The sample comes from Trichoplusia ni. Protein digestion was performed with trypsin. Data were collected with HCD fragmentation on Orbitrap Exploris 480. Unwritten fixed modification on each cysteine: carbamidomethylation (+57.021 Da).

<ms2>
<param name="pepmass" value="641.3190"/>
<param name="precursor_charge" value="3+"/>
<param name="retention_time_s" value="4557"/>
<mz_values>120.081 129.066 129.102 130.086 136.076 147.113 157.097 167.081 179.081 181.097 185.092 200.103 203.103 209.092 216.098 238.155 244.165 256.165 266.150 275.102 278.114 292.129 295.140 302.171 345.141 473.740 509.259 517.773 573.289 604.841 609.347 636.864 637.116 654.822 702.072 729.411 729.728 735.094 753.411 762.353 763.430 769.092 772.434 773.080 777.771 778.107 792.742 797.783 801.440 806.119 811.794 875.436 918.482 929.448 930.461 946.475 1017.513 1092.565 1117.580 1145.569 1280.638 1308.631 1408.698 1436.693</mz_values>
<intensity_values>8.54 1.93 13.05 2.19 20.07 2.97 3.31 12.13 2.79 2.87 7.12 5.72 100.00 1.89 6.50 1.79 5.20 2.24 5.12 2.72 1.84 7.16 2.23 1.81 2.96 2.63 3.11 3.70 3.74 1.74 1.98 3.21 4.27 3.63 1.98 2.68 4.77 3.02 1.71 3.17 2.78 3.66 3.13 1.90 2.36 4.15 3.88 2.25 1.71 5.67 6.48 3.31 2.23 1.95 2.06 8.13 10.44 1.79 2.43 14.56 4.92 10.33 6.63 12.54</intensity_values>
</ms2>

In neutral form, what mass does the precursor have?
1920.935 Da, obtained as 3 × (m/z − 1.00728).

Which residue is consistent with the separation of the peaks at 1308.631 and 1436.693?
Gap: 128.062 | Match: glutamine (Q) | Residue mass: 128.059

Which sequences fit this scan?
TNEFNRLAAQYQPSVPS
Estimated confidence: 99%

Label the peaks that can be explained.
120.081 imm F; 136.076 imm Y; 185.092 y2-H2O; 200.103 int AQ; 203.103 y2; 216.098 b2; 256.165 int LAA; 292.129 int QY; 302.171 y3; 345.141 b3; 473.740 b8²⁺; 509.259 b9²⁺; 573.289 b10²⁺; 654.822 b11²⁺; 762.353 b6; 875.436 b7; 918.482 a8; 929.448 b8-NH3; 946.475 b8; 1017.513 b9; 1117.580 a10; 1145.569 b10; 1280.638 a11; 1308.631 b11; 1408.698 a12; 1436.693 b12

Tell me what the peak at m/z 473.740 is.
m/z: 473.740 | Ion: b8²⁺ | Description: the first 8 residues (TNEFNRLA), charge 2+

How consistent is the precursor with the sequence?
Referenced to the computed m/z of 641.3183, the error is +1.1 ppm.

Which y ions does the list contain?
y2 and y3.

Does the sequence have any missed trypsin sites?
1, after R6.